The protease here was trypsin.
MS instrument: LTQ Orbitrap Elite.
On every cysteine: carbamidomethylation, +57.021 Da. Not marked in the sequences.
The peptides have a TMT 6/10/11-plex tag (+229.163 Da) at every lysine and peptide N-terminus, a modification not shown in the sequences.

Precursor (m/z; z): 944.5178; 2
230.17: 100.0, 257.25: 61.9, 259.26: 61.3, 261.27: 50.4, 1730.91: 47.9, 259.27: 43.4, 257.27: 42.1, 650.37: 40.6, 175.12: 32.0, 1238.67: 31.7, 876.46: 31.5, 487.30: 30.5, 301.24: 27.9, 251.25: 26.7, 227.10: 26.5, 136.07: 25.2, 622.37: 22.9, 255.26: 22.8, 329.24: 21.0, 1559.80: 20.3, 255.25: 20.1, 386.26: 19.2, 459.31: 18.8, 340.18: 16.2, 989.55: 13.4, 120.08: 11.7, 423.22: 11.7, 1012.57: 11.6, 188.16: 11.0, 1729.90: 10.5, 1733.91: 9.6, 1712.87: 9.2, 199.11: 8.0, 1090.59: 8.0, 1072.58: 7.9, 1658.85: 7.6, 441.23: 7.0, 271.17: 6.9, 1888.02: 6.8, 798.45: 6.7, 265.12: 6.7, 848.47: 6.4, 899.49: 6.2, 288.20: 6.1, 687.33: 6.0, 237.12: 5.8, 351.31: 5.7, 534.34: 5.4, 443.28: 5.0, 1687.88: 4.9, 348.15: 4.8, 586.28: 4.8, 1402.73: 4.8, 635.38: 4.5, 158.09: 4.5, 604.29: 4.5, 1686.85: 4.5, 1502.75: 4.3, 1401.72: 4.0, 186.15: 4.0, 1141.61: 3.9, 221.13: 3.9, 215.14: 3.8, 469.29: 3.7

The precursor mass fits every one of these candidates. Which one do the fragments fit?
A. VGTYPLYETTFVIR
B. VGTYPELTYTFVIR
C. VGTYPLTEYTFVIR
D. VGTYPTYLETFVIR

Candidate B, VGTYPELTYTFVIR. b and y ions matched: 12 for A, 17 for B, 14 for C and 13 for D.

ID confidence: confident, 99%
Assigned peaks: 120.08 = immonium F, 136.07 = immonium Y, 158.09 = y1-17, 175.12 = y1, 230.17 = whole tag, 271.17 = y2-17, 288.20 = y2, 301.24 = a1, 329.24 = b1, 340.18 = internal PEL, 386.26 = b2, 441.23 = internal PELT, 459.31 = a3, 469.29 = b3-18, 487.30 = b3, 534.34 = y4, 604.29 = internal PELTY, 622.37 = a4, 635.38 = y5, 650.37 = b4, 798.45 = y6, 848.47 = a6, 876.46 = b6, 899.49 = y7, 989.55 = b7, 1012.57 = y8, 1072.58 = b8-18, 1090.59 = b8, 1141.61 = y9, 1238.67 = y10, 1559.80 = y13, 1888.02 = parent